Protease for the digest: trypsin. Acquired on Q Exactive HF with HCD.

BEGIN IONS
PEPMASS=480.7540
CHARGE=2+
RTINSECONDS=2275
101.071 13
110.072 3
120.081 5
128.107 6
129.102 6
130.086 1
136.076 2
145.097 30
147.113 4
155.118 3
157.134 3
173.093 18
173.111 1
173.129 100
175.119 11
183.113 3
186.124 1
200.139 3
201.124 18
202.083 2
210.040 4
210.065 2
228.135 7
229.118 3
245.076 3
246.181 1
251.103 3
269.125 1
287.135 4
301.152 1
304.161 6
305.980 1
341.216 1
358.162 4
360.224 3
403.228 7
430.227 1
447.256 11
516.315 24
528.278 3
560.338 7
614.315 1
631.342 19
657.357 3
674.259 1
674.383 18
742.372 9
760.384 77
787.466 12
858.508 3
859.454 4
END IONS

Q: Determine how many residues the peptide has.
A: Length: 8 residues.

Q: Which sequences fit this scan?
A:
1) TVEDLVER: 0.99

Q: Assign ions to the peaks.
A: 173.13 a2, 175.12 y1, 183.11 b2-H2O, 201.12 b2, 229.12 int(VE), 245.08 int(ED), 287.14 y2-NH3, 304.16 y2, 358.16 int(EDL), 403.23 y3, 430.23 y7^2+, 516.32 y4, 614.32 y5-NH3, 631.34 y5, 742.37 y6-H2O, 760.38 y6, 859.45 y7
Apparently also in the isolation window: TAINISNVK/2 at m/z 480.28, with 147.11 y1, 173.09 b2, 246.18 y2, 360.22 y3, 447.26 y4, 560.34 y5, 674.38 y6, 787.47 y7, 858.51 y8